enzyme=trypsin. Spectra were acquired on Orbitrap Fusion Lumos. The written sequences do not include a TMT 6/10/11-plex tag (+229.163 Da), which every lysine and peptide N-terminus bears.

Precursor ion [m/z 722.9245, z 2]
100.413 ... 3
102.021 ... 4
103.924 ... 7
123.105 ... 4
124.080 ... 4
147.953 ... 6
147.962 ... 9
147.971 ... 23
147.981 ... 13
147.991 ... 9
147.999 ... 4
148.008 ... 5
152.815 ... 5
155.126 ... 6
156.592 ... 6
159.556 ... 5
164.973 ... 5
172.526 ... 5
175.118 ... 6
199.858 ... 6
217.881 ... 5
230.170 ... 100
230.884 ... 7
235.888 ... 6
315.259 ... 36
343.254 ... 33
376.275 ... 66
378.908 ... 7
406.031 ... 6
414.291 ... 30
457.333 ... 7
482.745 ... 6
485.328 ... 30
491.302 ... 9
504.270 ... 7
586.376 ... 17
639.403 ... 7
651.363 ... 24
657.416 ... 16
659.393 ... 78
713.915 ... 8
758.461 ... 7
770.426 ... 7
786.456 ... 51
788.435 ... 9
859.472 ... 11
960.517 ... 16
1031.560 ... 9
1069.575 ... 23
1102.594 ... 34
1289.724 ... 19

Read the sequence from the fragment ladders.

Given a precursor m/z of 722.9245 and a charge of 2+, the neutral mass equals 1443.834 Da.

The y ions, taken from the C-terminus, build up from water plus a proton (19.018):
y1 376.275: +357.257 = K(+229.16)
y2 491.302: +115.027 = D
y4 659.393: +168.091 = tentatively A + P, order unknown
y5 788.435: +129.042 = E
y6 859.472: +71.037 = A
y7 960.517: +101.045 = T
y8 1031.560: +71.043 = A
y9 1102.594: +71.034 = A
End of the y ladder to MH+: 342.25 = L/I with the terminal +229.16

b ladder, read from the N-terminal end, beginning with a proton (1.007):
b1 343.254: +342.247 = L/I with the terminal +229.16
b2 414.291: +71.037 = A
b3 485.328: +71.037 = A
b4 586.376: +101.048 = T
b5 657.416: +71.040 = A
b6 786.456: +129.040 = E
b(n) 1069.575: +283.119 = tentatively P + W, order unknown
Subtracting water and the last b ion from MH+: 357.26 = K(+229.16)

Partial sequence: LAATAE[168.091]DK. Any L could be I.

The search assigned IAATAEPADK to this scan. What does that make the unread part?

168.091: PA, 168.090 by calculation
Calculated mass 1443.834 Da; observed 1443.834 Da.

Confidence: high
Fragment annotation:
intact tag: 230.170
y4: 659.393
y1: 376.275
b6: 786.456
a1: 315.259
y9: 1102.594
b1: 343.254
b3: 485.328
b2: 414.291
b9: 1069.575
b4: 586.376
y7: 960.517
b5: 657.416
y6: 859.472
y2: 491.302
y8: 1031.560
y5: 788.435
precursor-H2O++: 713.915
b5-H2O: 639.403
y5-H2O: 770.426
a6: 758.461
a3: 457.333